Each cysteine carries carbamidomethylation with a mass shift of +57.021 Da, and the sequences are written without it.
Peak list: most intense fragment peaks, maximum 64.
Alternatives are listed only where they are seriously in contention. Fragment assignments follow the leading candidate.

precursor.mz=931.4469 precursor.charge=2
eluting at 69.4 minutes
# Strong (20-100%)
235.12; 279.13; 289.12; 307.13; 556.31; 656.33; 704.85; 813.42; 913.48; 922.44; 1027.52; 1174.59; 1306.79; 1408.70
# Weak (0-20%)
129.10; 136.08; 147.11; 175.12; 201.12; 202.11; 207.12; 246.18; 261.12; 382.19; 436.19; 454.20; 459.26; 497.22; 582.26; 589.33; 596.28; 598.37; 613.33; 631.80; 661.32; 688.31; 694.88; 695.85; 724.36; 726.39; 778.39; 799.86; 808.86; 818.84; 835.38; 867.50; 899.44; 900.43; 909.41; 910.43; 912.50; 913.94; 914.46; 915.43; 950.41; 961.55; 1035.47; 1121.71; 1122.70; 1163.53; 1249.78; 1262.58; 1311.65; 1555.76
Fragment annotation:
147.11	y1
246.18	y2
589.33	y6
726.39	y7
813.42	y8
912.50	y9
1027.52	y10
1174.59	y11
1311.65	y12
656.33	y12++
1408.70	y13
704.85	y13++
1555.76	y14
778.39	y14++
307.13	b2
454.20	b3
688.31	b5
835.38	b6
950.41	b7
808.86	b14++
129.10	y1-H2O
695.85	y13-H2O++
289.12	b2-H2O
436.19	b3-H2O
799.86	b14-H2O++
279.13	a2
922.44	precursor-H2O++
207.12	int PH-CO
235.12	int PH
382.19	int FPH
497.22	int PHFD
596.28	int PHFDV
136.08	Imm-Y
Leading candidate: [Acetyl]-TYFPHFDVSHGSAQVK (prob. 75%)
Precursor neutral mass: 1860.879 Da

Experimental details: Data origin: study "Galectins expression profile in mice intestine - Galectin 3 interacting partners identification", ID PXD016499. Material from Mus musculus was analysed. Recorded for this sample: strain: C57BL/6; material: jejunum enterocytes. The protease here was trypsin. Fragmentation was carried out by HCD.